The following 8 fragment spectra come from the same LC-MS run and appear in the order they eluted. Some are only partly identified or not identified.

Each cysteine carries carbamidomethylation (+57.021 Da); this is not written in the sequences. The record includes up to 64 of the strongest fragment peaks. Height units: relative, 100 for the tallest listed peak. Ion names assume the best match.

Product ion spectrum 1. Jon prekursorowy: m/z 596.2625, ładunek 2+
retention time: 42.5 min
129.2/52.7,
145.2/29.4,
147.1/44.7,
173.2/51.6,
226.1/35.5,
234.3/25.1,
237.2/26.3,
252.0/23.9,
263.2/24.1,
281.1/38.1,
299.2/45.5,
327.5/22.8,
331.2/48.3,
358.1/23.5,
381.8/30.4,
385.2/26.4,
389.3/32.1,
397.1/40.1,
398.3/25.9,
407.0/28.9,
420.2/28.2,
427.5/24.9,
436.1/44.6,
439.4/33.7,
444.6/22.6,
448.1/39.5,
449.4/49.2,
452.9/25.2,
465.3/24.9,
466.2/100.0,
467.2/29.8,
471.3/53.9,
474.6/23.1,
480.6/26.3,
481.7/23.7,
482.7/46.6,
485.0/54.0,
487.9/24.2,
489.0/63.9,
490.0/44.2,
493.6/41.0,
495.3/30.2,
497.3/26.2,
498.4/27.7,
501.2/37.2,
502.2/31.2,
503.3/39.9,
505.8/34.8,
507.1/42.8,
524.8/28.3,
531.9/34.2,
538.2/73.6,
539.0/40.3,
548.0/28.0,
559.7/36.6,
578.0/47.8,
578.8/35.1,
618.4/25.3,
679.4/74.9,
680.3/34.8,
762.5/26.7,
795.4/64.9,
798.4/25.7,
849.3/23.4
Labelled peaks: 129.2 is y1-H2O; 147.1 is y1; 234.3 is y2; 299.2 is b3-H3PO4; 331.2 is y3; 397.1 is b3; 495.3 is b5-H3PO4; 501.2 is y5-H3PO4; 795.4 is y7; 798.4 is y8-H3PO4
Interpretation: KS(+79.97)TPVST(+79.97)PSK
Confidence: medium
Other possibilities: KS(+79.97)TPVS(+79.97)TPSK - very low; KST(+79.97)PVST(+79.97)PSK - very low
Protein match: Proteasome-interacting protein CIC1 (CIC1, P38779) | Species: Saccharomyces cerevisiae | Observed mass: 1190.510 Da

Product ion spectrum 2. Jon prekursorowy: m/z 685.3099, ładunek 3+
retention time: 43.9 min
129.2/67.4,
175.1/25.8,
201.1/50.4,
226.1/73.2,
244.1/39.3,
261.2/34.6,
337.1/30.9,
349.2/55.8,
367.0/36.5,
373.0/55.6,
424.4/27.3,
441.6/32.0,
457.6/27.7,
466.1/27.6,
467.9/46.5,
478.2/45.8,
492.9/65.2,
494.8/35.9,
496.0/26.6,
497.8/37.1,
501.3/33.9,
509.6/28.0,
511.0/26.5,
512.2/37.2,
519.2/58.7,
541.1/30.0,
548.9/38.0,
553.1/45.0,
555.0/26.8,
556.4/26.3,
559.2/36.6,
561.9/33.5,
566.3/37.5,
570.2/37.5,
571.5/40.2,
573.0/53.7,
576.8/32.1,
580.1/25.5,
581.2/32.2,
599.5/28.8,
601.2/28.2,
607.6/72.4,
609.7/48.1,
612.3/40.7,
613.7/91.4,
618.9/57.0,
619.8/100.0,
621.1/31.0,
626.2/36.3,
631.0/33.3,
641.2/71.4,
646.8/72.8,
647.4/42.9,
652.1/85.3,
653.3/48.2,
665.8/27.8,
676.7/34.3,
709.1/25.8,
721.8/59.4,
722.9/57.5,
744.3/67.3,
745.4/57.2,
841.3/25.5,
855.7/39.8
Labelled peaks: 201.1 is a2; 261.2 is y2; 519.2 is y4; 647.4 is y5; 709.1 is b6; 721.8 is y12++; 744.3 is y6
Interpretation: EVSS(+79.97)EPKETNEPKEENK
Confidence: low
Other possibilities: EVS(+79.97)SEPKETNEPKEENK - low
Protein match: Protein THO1 (THO1, P40040) | Species: Saccharomyces cerevisiae | Observed mass: 2052.908 Da

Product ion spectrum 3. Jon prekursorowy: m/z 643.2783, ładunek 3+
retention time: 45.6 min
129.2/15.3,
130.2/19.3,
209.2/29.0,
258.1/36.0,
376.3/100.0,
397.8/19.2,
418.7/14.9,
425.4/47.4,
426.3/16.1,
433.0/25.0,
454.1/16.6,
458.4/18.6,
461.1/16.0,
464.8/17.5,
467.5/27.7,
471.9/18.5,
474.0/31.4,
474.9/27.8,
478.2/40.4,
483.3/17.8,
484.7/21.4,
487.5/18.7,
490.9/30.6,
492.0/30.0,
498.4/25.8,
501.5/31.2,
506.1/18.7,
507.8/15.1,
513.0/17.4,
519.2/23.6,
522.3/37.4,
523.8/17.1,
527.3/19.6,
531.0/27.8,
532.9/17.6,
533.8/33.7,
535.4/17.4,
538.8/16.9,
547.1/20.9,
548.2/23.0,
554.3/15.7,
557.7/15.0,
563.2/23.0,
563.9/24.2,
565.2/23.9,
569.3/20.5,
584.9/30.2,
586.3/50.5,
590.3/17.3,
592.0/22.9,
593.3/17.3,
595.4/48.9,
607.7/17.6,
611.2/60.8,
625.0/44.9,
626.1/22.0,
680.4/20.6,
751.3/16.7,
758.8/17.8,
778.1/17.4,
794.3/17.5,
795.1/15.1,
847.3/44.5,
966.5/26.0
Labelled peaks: 129.2 is y1-H2O; 209.2 is a2; 376.3 is b7-H3PO4++; 397.8 is y7++; 425.4 is b7++; 433.0 is b8-H3PO4++ or y8++; 478.2 is y4; 483.3 is b9-H3PO4++; 548.2 is y5-NH3; 565.2 is y5; 625.0 is b11++; 680.4 is y6; 751.3 is b7-H3PO4; 778.1 is b15-H3PO4++; 794.3 is y7; 966.5 is y9
Interpretation: HVSRSS(+79.97)DITANDSSDEK
Confidence: very low
Other possibilities: HVS(+79.97)RSSDITANDSSDEK - very low; HVSRS(+79.97)SDITANDSSDEK - very low
Protein match: Serine/threonine-protein kinase SKY1 (SKY1, Q03656) | Species: Saccharomyces cerevisiae | Observed mass: 1926.813 Da

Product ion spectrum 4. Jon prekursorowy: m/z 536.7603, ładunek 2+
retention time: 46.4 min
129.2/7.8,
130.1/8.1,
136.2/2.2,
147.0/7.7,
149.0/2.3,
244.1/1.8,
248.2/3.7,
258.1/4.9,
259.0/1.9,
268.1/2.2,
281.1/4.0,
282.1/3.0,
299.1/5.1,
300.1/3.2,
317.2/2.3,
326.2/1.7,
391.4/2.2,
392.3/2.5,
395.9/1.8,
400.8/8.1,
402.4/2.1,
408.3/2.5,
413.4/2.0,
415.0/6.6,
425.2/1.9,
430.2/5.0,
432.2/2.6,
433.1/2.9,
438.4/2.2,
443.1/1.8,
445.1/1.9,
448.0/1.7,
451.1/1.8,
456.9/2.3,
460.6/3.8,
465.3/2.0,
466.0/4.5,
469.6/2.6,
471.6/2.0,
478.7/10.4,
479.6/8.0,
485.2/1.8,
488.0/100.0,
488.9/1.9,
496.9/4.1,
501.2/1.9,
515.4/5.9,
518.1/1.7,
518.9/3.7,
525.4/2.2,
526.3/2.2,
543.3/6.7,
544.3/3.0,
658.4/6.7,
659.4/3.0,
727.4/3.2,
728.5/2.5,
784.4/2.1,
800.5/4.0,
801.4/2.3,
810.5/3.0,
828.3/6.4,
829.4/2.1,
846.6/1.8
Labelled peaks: 130.1 is y1-NH3; 147.0 is y1; 248.2 is y2; 317.2 is y3-H3PO4; 326.2 is b3-NH3; 430.2 is b4; 432.2 is y4-H3PO4; 488.0 is precursor-H3PO4++; 526.3 is b5-NH3; 543.3 is b5; 544.3 is b5 13C; 658.4 is b6; 659.4 is b6 13C; 727.4 is b7-H3PO4; 828.3 is b8-H3PO4
Interpretation: RSVSIDS(+79.97)TK
Confidence: fairly high
Other possibilities: RSVSIDST(+79.97)K - very low
Bonds covered: 5 of 8 | Protein match: Protein NSG2 (NSG2, P53898) | Species: Saccharomyces cerevisiae | Observed mass: 1071.506 Da

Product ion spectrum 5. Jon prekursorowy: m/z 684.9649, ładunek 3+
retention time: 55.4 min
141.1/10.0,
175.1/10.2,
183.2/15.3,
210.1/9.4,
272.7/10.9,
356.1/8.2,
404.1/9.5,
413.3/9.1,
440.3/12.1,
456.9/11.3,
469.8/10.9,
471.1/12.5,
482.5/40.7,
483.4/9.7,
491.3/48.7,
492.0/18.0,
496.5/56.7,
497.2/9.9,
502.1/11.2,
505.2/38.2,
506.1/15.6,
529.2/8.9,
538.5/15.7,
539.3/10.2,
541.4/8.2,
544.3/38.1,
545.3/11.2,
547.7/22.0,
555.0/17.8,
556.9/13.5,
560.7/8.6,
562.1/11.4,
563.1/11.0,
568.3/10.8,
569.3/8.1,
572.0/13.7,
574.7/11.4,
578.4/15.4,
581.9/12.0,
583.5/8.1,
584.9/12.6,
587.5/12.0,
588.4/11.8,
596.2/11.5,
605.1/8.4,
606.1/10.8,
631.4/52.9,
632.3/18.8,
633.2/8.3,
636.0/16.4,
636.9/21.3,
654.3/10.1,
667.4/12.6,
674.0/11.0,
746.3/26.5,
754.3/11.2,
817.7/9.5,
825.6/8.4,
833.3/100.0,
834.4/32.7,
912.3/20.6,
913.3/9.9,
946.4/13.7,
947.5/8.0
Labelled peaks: 175.1 is b2 or y1; 440.3 is b4; 456.9 is b10-H3PO4++; 505.2 is b11-H3PO4++; 544.3 is y5; 545.3 is y5 13C; 556.9 is y11-H3PO4++; 596.2 is b6-H2O; 631.4 is y6; 632.3 is y6 13C; 654.3 is b13++ or b7-NH3; 746.3 is y7; 754.3 is b8-H2O; 833.3 is y8; 834.4 is y8 13C; 946.4 is y9; 947.5 is y9 13C
Interpretation: SSQHSSGTAS(+79.97)PISDSPASNR
Confidence: low
Other possibilities: SSQHS(+79.97)SGTASPISDSPASNR - very low; SSQHSS(+79.97)GTASPISDSPASNR - very low; S(+79.97)SQHSSGTASPISDSPASNR - very low
Observed mass: 2051.873 Da

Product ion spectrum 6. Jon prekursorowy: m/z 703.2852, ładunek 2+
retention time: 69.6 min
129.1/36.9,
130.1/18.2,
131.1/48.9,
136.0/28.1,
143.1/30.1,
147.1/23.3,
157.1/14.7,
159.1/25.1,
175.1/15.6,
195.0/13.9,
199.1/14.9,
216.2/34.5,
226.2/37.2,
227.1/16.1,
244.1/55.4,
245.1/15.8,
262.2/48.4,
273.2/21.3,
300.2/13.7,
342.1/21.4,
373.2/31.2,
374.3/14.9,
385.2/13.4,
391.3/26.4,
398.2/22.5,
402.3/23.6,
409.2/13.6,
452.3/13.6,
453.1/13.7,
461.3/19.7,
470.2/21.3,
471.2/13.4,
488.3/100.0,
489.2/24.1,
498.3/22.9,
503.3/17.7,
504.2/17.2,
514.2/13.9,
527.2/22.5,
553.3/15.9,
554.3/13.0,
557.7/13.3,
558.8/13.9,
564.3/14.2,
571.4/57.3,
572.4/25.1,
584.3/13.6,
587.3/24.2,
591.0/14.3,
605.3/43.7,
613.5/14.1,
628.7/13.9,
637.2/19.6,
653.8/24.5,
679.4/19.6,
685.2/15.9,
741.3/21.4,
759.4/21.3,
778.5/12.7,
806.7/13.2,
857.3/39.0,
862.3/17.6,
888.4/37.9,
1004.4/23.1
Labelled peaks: 129.1 is y1-H2O; 131.1 is a2; 147.1 is y1; 159.1 is b2; 262.2 is y2; 273.2 is b3; 385.2 is b4-NH3; 391.3 is y3; 402.3 is b4; 470.2 is y4-H2O; 488.3 is y4; 489.2 is y4 13C; 571.4 is y5-H3PO4; 572.4 is y5-H3PO4 13C; 759.4 is y7-H3PO4; 857.3 is y7; 1004.4 is y8
Interpretation: SANEFSTT(+79.97)PEDK
Confidence: low
Other possibilities: SANEFS(+79.97)TTPEDK - very low; SANEFST(+79.97)TPEDK - very low
Protein match: Protein SKG3 (SKG3, Q06315) | Species: Saccharomyces cerevisiae | Observed mass: 1404.556 Da

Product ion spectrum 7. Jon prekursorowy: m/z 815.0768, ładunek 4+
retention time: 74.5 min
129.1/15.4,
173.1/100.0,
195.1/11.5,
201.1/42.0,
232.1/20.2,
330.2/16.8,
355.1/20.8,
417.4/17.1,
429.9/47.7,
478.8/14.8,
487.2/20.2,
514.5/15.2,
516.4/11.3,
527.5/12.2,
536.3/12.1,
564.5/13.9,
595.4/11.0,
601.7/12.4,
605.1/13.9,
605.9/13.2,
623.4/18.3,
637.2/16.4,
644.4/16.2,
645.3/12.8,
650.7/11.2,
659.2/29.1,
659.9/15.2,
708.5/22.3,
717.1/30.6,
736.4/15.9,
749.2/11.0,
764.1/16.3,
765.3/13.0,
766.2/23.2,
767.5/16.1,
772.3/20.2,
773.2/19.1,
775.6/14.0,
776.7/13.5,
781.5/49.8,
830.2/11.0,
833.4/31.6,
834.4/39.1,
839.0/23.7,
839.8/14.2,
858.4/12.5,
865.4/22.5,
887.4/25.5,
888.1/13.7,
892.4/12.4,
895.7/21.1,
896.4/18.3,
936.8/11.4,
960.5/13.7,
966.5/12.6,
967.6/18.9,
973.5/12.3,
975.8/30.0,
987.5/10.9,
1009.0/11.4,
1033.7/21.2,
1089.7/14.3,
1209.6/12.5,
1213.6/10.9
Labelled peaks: 173.1 is a2; 201.1 is b2; 232.1 is y2; 330.2 is b3; 429.9 is y8-H3PO4++; 478.8 is y8++; 516.4 is y5-H3PO4; 536.3 is y9++; 623.4 is b6; 708.5 is y12++ or a7; 717.1 is y13-H3PO4++; 736.4 is b7; 781.5 is y14-H3PO4++; 830.2 is y14++; 839.0 is y15-H3PO4++; 858.4 is y8-H3PO4; 865.4 is b8; 888.1 is y15++; 966.5 is b9; 973.5 is y9-H3PO4; 1033.7 is y18-H3PO4++; 1209.6 is b11
Interpretation: SLEVGHIETQDCNDEDDNDDGERTNS(+79.97)GR
Confidence: medium
Other possibilities: SLEVGHIETQDCNDEDDNDDGERT(+79.97)NSGR - very low
Protein match: Ubiquitin carboxyl-terminal hydrolase 12 (UBP12, P39538) | Species: Saccharomyces cerevisiae | Observed mass: 3256.278 Da

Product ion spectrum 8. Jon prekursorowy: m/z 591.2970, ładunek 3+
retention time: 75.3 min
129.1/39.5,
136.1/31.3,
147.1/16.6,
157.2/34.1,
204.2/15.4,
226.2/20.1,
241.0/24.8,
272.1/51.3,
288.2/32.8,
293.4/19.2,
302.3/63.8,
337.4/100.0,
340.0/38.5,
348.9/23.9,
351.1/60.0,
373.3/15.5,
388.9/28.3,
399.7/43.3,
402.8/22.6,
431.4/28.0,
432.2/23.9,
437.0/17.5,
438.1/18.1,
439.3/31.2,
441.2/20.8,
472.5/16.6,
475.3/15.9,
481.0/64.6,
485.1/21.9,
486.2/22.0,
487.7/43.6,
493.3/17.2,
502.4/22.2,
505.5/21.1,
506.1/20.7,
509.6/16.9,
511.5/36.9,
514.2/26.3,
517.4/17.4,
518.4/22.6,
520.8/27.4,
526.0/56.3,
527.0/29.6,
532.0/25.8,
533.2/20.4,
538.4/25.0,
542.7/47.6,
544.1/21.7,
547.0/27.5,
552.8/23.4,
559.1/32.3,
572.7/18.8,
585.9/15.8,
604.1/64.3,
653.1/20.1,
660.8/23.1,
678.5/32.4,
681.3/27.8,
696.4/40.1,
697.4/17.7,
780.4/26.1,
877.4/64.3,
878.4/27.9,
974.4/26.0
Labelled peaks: 129.1 is a1; 157.2 is b2++ or y1-H2O; 272.1 is y2; 373.3 is y3; 439.3 is y7++; 486.2 is y4; 559.1 is precursor-H3PO4+++; 681.3 is y12-H3PO4++; 696.4 is y6; 697.4 is y6 13C; 877.4 is y7; 878.4 is y7 13C
Interpretation: RRSVTNT(+79.97)T(+79.97)PLLTPR
Confidence: very low
Other possibilities: RRS(+79.97)VTNTT(+79.97)PLLTPR - very low; RRS(+79.97)VT(+79.97)NTTPLLTPR - very low; RRSVT(+79.97)NTT(+79.97)PLLTPR - very low
Observed mass: 1770.869 Da

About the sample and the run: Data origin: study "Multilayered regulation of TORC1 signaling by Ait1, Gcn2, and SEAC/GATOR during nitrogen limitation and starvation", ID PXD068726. The origin of the sample is Saccharomyces cerevisiae. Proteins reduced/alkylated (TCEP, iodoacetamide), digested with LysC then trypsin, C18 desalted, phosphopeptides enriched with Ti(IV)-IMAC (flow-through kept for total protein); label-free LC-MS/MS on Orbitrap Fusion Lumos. Proteins were proteolysed with trypsin. The peptides were measured on Orbitrap Fusion Lumos. Expect fragment mass errors of up to 0.5 m/z.